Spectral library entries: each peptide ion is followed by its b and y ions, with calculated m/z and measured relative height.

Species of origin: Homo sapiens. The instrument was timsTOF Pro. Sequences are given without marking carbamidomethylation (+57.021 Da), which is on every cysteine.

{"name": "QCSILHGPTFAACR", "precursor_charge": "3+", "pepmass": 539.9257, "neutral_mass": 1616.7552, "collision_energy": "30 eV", "msms": [[406.187, 56, "y3"], [477.224, 44, "y4"], [624.292, 100, "y5"], [665.340, 54, "y12 2+"], [725.340, 69, "y6"], [822.393, 85, "y7"], [879.414, 51, "y8"]]}

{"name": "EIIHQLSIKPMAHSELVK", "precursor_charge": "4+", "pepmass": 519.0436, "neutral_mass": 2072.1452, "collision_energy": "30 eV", "msms": [[243.134, 42, "b2"], [356.703, 79, "y6 2+"], [493.277, 27, "b4"], [506.268, 87, "y9 2+"], [570.316, 100, "y10 2+"], [621.336, 98, "b5"], [712.399, 56, "y6"], [783.436, 63, "y7"], [793.430, 6, "b14 2+"], [914.476, 60, "y8"], [934.536, 33, "b8"], [1011.529, 45, "y9"]]}

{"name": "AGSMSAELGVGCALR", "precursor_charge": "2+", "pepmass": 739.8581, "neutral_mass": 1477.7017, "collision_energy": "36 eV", "msms": [[359.240, 42, "y3"], [434.170, 53, "b5"], [519.271, 78, "y4"], [576.292, 54, "y5"], [634.250, 45, "b7"], [675.361, 43, "y6"], [732.382, 57, "y7"], [804.356, 94, "b9"], [845.466, 47, "y8"], [974.509, 100, "y9"], [1045.546, 25, "y10"], [1132.578, 45, "y11"]]}

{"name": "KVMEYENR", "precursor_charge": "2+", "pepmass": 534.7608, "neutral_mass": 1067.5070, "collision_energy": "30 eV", "msms": [[289.162, 56, "y2"], [581.268, 33, "y4"], [710.310, 32, "y5"], [780.360, 36, "b6"], [841.351, 100, "y6"], [940.419, 32, "y7"]]}

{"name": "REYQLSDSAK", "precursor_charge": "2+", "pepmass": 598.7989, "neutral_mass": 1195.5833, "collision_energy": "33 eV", "msms": [[420.209, 68, "y4"], [449.214, 46, "b3"], [507.241, 29, "y5"], [577.273, 38, "b4"], [690.357, 42, "b5"], [777.389, 33, "b6"], [892.416, 100, "b7"], [979.448, 33, "b8"], [1050.485, 27, "b9"]]}

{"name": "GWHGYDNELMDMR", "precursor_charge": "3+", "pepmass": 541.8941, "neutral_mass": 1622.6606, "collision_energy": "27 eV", "msms": [[306.159, 73, "y2"], [381.167, 48, "b3"], [415.664, 77, "b7 2+"], [421.186, 29, "y3"], [552.227, 72, "y4"], [601.252, 22, "b5"], [622.258, 38, "y10 2+"], [665.311, 100, "y5"], [716.279, 60, "b6"], [794.354, 17, "y6"], [830.322, 65, "b7"], [959.364, 26, "b8"], [1072.448, 33, "b9"]]}

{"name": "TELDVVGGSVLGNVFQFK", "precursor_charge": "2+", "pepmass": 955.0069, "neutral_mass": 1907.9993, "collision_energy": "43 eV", "msms": [[459.209, 45, "b4"], [558.277, 60, "b5"], [569.308, 36, "y4"], [657.345, 100, "b6"], [668.377, 31, "y5"], [714.367, 45, "b7"], [782.420, 27, "y6"], [839.441, 47, "y7"], [858.420, 26, "b9"], [952.525, 65, "y8"], [1138.625, 34, "y10"], [1195.647, 37, "y11"], [1252.668, 26, "y12"]]}